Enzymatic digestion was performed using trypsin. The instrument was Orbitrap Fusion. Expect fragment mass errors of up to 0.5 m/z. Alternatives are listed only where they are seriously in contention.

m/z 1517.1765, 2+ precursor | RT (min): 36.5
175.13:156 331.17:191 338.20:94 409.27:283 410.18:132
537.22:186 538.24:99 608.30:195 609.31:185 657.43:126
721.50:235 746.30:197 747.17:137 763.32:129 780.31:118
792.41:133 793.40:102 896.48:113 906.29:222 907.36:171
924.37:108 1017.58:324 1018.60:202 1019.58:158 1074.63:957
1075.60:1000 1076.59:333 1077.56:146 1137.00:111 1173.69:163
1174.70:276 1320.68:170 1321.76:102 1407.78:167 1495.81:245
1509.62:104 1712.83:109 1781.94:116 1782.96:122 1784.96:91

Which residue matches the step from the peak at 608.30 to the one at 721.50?
A gap of 113.20 fits leucine or isoleucine (L/I), residue mass 113.08.

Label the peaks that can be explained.
mz,ion
175.13,y1
331.17,b3
338.20,y2
409.27,y3
537.22,y4
608.30,y5
721.50,y6
746.30,b7-NH3
763.32,b7
792.41,y7
906.29,b8-NH3
1017.58,y9
1018.60,y9 13C
1074.63,y10
1173.69,y11
1320.68,y12
1321.76,y12 13C
1407.78,y13
1781.94,y17
1782.96,y17 13C

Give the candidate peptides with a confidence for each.
C[+57.0215]GLC[+57.0215]NSAC[+57.0215]PTMATDSSFVGPQALAQAYR
Est. probability: 0.99

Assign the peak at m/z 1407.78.
What appears at m/z 1407.78 is y13, namely the last 13 residues (SFVGPQALAQAYR), charge 1+.

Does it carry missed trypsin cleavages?
No, none.

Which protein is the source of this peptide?
succinate dehydrogenase (Nmar_0261, A9A329), residues 164 to 191.